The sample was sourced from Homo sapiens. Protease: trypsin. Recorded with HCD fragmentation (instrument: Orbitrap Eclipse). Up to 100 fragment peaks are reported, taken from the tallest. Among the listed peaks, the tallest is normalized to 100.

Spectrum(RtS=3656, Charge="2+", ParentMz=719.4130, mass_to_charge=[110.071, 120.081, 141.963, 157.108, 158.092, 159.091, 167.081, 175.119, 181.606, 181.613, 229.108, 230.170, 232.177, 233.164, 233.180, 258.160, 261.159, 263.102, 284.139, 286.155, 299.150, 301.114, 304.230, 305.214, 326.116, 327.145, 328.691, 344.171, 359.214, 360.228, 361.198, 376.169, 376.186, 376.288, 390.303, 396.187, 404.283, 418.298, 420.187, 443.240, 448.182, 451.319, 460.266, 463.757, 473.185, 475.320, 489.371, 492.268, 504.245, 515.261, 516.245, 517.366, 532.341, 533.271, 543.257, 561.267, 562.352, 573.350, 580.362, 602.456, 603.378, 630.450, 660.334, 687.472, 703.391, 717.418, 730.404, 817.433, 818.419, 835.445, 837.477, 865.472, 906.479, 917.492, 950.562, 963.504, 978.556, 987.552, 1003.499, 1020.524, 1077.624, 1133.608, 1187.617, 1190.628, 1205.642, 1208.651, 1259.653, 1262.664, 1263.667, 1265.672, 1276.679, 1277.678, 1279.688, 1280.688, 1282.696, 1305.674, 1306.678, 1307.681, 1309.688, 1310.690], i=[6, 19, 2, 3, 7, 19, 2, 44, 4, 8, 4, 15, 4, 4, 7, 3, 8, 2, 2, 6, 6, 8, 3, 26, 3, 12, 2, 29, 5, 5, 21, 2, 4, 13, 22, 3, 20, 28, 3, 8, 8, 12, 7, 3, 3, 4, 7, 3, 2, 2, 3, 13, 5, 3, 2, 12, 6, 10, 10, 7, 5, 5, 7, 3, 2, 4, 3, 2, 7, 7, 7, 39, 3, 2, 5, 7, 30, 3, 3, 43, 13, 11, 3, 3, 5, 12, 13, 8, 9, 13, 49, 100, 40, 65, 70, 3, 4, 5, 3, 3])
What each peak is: F immonium at 120.081; y1-H2O at 157.108; y1-NH3 at 158.092; W immonium at 159.091; y1 at 175.119; int GGAD at 301.114; intact tag at 305.214; y2-NH3 at 344.171; int FLV at 360.228; y2 at 361.198; int DFL at 376.186; a1 at 390.303; b1 at 418.298; y3-NH3 at 443.240; y3 at 460.266; b2 at 475.320; b3 at 532.341; y4 at 573.350; b4 at 603.378; y5-NH3 at 703.391; y6-H2O at 817.433; y6-NH3 at 818.419; y6 at 835.445; a6 at 837.477; b6 at 865.472; y7 at 906.479; a7 at 950.562; y8 at 963.504; b7 at 978.556; y9-NH3 at 1003.499; y9 at 1020.524; b8 at 1077.624
Peptide: [TMTpro]-IGGADFLVWR, very high
Modifications: a TMTpro tag on the N-terminus; Calculated monoisotopic mass: 1436.8101 Da; Error: +1.0 ppm; Matched intensity: 39%; Bond coverage: 8 of 9; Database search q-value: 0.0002; Protein: Inner nuclear membrane protein Man1 (LEMD3, Q9Y2U8); Residues: 737-746; Measured neutral mass: 1436.811 Da; Order not fixed by the main ion series: D5-F6